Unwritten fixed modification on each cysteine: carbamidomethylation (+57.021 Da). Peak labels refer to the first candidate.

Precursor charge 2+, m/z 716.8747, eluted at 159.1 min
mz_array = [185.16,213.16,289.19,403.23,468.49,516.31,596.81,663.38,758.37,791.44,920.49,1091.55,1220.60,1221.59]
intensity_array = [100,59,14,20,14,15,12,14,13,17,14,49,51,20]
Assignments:
289.19 → y3 +AAK
403.23 → y4 +N
516.31 → y5 +I
663.38 → y6 +F
791.44 → y7 +Q
1091.55 → y10 +GNE
213.16 → b2 +VL
185.16 → a2
Ranked matches:
* VLEGNEQFINAAK (confidence 99%)
Elemental formula: C63H101N17O21
Monoisotopic mass: 1431.7358 Da
Error: -0.7 ppm
Explained intensity: 70%
Order not shown by the fragments: V1-L2, G4-E6, A11-K13

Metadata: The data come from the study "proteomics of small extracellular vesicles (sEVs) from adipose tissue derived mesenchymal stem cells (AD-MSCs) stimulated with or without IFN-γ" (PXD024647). Material from Homo sapiens was analysed. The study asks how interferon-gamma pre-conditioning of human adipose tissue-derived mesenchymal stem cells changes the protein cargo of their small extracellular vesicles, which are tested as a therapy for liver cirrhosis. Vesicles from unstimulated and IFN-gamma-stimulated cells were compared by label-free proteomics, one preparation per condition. Conditions of this sample: strain: adipose tissue-derived mesenchymal stem cells (passage 4); material: small extracellular vesicles from culture supernatant; treatment: none (control); medium: serum-free advanced DMEM with GlutaMAX; time: 48 h conditioning; extract: ultracentrifugation-enriched small extracellular vesicles, tryptic digest. For digestion, trypsin was used. Run on Q Exactive HF.